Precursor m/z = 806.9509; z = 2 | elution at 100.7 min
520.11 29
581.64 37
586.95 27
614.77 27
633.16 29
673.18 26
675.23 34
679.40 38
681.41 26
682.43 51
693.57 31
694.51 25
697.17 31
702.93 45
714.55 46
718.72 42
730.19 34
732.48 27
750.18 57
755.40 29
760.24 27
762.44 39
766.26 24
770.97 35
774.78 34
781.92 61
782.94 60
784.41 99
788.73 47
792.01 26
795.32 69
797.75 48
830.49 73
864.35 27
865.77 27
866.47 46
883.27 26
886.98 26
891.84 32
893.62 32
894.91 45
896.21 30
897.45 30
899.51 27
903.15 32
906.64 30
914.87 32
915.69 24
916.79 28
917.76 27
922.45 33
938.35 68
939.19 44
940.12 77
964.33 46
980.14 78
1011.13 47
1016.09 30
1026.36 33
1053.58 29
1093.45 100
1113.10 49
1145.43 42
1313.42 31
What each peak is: {"682.43": "y6", "795.32": "y7", "866.47": "y8", "1093.45": "y10", "520.11": "b5", "633.16": "b6", "1145.43": "b11", "797.75": "prec-H2O²⁺"}
Match: IYGSVLNALTITGYK
How sure: 99%
Could also be: none close
Chemical formula: C75H121N17O22
Calculated mass: 1611.8872 Da
Precursor mass error: +0.0 ppm
Observed mass: 1611.887 Da

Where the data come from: The protein sample was treated with trypsin for digestion. Acquired on Orbitrap Fusion Lumos with CID. Low-resolution MS/MS; allow 0.5 m/z on fragment masses.